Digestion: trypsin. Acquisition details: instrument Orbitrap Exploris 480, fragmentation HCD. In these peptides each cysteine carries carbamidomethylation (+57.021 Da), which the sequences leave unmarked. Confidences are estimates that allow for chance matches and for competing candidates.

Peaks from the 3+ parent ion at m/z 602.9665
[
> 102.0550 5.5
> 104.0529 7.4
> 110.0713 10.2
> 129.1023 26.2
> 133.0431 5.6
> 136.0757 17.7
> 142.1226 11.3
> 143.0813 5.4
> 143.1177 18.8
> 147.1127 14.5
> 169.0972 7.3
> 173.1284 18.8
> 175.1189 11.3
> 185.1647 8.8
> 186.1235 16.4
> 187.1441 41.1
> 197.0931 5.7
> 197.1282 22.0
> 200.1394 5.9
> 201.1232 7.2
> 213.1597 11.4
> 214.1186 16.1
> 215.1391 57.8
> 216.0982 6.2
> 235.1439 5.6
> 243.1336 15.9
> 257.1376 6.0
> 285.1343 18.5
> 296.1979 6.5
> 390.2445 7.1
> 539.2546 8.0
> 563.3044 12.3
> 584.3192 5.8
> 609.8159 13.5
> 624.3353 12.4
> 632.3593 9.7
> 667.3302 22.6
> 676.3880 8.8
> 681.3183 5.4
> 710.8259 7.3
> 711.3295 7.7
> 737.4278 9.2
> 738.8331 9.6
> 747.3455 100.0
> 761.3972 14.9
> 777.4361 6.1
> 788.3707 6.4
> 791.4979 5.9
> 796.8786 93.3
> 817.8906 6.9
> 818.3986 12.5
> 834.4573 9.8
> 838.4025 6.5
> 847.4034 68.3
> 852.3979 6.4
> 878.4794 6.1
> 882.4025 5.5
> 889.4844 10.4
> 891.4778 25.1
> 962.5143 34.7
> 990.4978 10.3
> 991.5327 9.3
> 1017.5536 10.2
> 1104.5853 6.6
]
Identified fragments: 175.1189: y1 +R, 632.3593: y5, 761.3972: y6 +E, 889.4844: y7 +K, 1017.5536: y9 +GA, 1104.5853: y10 +S, 609.8159: y11^2 +N, 667.3302: y12^2 +D, 747.3455: y13^2 +C, 796.8786: y14^2 +V, 847.4034: y15^2 +T, 215.1391: b2 +IT, 738.8331: y13-NH3^2, 788.3707: y14-NH3^2, 838.4025: y15-H2O^2, 197.1282: b2-H2O, 296.1979: b3-H2O, 187.1441: a2, 173.1284: int(TV-CO), 200.1394: int(AK), 201.1232: int(TV), 216.0982: int(SGA), 102.0550: imm. E, 133.0431: imm. C(cam)
Hits:
1. ITVCDNSGAKEALCIR	75%
2. LTVCDNSGAKEALCIR	25%
Leucine and isoleucine cannot be told apart here.
Neutral mass: 1805.878 Da
Probable co-eluting peptide: ELAGGTISSEIK, 2+, precursor 602.82. Ions: 147.1127: y1, 243.1336: b2, 563.3044: y5, 676.3880: y6, 777.4361: y7, 834.4573: y8, 891.4778: y9, 962.5143: y10